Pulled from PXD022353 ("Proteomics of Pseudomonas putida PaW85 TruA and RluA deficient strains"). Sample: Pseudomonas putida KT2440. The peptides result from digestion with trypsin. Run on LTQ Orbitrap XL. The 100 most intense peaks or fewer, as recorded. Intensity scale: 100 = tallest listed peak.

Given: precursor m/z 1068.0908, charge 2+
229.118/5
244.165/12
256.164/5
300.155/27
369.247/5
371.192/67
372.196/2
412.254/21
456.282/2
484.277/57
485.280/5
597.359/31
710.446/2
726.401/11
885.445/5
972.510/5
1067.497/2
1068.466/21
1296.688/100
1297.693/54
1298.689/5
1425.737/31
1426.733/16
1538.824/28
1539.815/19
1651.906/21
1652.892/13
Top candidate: DIAAIILEPVQGEGGFLPAPK
Confidence in the match: 50%
Close rivals: DIAAIIIEPVQGEGGFLPAPK (50%)
The sequence fits with Ile and with Leu.
Observed mass: 2134.167 Da
Identified fragments under the best match: b2+ (229.118) | y2+ (244.165) | int IAA (256.164) | b3+ (300.155) | int IAAI (369.247) | b4+ (371.192) | b4+ 13C (372.196) | y4+ (412.254) | a5+ (456.282) | b5+ (484.277) | b5+ 13C (485.280) | b6+ (597.359) | b7+ (710.446) | y10+ (972.510) | y13+ (1296.688) | y13+ 13C (1297.693) | y13+ 13C2 (1298.689) | y14+ (1425.737) | y14+ 13C (1426.733) | y15+ (1538.824) | y15+ 13C (1539.815) | y16+ (1651.906)